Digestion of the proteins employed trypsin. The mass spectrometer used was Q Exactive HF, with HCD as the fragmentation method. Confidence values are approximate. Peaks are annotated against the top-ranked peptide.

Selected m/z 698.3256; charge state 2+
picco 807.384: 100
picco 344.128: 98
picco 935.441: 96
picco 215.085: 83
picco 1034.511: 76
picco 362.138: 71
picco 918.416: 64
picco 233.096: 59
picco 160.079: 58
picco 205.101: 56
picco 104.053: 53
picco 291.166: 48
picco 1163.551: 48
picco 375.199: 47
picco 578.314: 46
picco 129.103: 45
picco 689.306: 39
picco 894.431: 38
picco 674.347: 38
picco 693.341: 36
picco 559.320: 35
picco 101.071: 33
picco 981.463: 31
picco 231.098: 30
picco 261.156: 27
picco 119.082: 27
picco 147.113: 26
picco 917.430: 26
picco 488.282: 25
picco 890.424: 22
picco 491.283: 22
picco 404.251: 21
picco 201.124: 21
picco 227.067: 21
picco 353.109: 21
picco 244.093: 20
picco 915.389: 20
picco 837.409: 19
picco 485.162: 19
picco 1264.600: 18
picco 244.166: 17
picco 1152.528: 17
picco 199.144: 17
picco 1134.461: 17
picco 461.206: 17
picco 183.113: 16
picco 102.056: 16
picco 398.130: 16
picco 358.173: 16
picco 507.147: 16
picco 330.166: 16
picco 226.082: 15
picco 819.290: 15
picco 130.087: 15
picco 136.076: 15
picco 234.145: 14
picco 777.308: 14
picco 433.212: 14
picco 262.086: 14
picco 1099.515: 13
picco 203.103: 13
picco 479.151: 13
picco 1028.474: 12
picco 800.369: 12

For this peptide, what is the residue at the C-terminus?
K, lysine.

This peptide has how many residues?
13 residues long.

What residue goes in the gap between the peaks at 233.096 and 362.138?
Delta = 129.042; match: glutamate (E) (residue mass 129.043).

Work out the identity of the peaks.
101.071 [Imm-Q]; 102.056 [Imm-E]; 104.053 [Imm-M]; 129.103 [y1-18]; 130.087 [y1-17]; 147.113 [y1]; 183.113 [int. SL-18]; 201.124 [int. SL]; 203.103 [int. TE-28]; 205.101 [a2]; 215.085 [b2-18]; 231.098 [int. TE]; 233.096 [b2]; 234.145 [y2]; 291.166 [y3]; 330.166 [int. TEV]; 344.128 [b3-18]; 362.138 [b3]; 404.251 [y4]; 433.212 [a4]; 461.206 [b4]; 491.283 [y5]; 578.314 [y6]; 693.341 [y7]; 807.384 [y8]; 917.430 [y9-18]; 918.416 [y9-17]; 935.441 [y9]; 1034.511 [y10]; 1163.551 [y11]; 1264.600 [y12]

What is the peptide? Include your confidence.
MTEVQNDSSLGSK
Est. probability: 0.99
Alternative assignments: none

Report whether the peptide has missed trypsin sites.
No missed sites.

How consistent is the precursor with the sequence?
The calculated value is m/z 698.3247, and the resulting error is +1.4 ppm.

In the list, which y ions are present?
y1, y2, y3, y4, y5, y6, y7, y8, y9, y10, y11 and y12.

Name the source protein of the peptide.
Pyruvate kinase (LOC116300021, A0A6P8I9C5, Actinia tenebrosa), residues 192 to 204.